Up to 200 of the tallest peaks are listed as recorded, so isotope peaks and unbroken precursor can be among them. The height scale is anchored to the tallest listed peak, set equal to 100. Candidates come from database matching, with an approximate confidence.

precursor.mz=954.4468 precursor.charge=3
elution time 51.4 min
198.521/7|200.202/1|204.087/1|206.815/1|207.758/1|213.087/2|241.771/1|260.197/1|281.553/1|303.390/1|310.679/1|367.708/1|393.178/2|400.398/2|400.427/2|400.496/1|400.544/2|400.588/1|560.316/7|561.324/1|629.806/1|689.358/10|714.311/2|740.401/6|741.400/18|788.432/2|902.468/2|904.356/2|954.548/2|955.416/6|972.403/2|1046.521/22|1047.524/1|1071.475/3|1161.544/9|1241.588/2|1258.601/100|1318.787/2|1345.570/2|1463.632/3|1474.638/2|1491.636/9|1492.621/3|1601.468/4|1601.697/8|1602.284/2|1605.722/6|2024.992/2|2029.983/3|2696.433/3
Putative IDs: {"SGTSETGQHSVTNGFIPDGSNVESNLAR": "90%"}
PTMs: none
Molecular formula: C117H185N37O47
Monoisotopic mass: 2860.3224 Da
Precursor mass error: -1.3 ppm
Cleavages seen: 9 of 27
Marked peaks: 1258.60 = y12 | 1046.52 = y10 | 689.36 = y6 | 1161.54 = y11 | 560.32 = y5 | 1071.48 = b11 | 213.09 = int. PD | 902.47 = y8 | 1241.59 = y12-NH3 | 788.43 = y7 | 972.40 = b10 | 629.81 = y12^2+ | 1047.52 = y10 M+1

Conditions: The analysed material came from Schistosoma mansoni. Experimental condition: material: esophageal fragment of adult worm; time: adult, 45 days after mouse infection. The digestion used trypsin. Measurements were performed with Q Exactive HF as the instrument.